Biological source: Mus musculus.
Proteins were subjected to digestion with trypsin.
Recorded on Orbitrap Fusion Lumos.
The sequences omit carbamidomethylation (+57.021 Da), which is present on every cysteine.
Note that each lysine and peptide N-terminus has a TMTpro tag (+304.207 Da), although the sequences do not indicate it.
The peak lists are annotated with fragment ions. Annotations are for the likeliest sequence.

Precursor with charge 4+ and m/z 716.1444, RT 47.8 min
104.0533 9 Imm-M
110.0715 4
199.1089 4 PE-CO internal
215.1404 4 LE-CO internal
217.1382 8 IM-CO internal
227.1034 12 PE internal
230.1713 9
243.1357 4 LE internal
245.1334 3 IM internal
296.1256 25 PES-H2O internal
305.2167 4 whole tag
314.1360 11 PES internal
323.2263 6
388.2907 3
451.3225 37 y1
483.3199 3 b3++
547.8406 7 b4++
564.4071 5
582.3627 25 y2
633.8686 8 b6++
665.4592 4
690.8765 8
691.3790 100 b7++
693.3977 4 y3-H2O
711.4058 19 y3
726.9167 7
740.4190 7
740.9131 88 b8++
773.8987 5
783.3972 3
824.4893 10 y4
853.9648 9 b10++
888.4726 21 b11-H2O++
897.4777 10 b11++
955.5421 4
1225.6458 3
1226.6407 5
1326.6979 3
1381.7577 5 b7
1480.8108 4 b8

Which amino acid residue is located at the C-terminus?
It is lysine (K).

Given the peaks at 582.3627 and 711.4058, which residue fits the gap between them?
Observed 129.0431, residue mass 129.0426, matched to glutamate (E).

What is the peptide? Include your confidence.
KEVEGDDVPESIMLEMK (confidence 99%)

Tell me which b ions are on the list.
b3, b4, b6, b7, b8, b10 and b11.

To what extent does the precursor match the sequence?
A theoretical m/z of 716.1419 puts the error at +3.5 ppm.